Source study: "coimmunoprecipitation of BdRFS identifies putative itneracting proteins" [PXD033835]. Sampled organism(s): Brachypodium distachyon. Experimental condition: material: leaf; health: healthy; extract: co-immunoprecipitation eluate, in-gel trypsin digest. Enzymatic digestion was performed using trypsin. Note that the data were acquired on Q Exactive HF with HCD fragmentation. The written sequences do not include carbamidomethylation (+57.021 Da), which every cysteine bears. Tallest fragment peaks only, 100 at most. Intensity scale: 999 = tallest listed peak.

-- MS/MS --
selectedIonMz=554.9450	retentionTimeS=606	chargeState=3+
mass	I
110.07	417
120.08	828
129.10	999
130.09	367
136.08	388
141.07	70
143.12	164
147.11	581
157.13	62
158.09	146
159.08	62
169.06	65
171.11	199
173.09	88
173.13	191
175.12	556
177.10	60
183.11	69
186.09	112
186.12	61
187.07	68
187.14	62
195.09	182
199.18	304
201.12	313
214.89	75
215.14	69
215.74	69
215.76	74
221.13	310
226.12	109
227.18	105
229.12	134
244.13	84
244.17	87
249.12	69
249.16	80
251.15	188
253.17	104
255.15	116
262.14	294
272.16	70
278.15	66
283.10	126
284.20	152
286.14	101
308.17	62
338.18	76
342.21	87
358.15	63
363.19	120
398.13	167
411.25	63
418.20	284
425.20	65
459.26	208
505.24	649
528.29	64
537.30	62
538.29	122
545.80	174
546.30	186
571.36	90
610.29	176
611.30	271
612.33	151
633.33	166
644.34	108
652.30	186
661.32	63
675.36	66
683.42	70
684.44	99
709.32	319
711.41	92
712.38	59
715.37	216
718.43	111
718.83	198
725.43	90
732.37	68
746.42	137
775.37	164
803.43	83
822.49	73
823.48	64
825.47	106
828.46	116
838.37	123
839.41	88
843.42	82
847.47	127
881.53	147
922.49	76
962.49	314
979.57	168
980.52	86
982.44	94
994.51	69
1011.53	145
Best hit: ILDRNVNEGFSGGER
ID confidence: 0.99
Mods: none
Calculated mass: 1661.8121 Da
Share of listed intensity explained: 27%
Bonds covered: 10 of 14
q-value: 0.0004
Order not fixed by the main ion series: R4-V6, G12-E14
Marked peaks:
120.08  F immonium
158.09  y(1)-NH3
175.12  y(1)
199.18  a(2)
227.18  b(2)
418.20  y(4)
505.24  y(5)
652.30  y(6)
661.32  y(12)²⁺
709.32  y(7)
711.41  b(6)
718.83  y(13)²⁺
775.37  y(14)²⁺
825.47  b(7)
838.37  y(8)
994.51  b(9)-NH3
1011.53  b(9)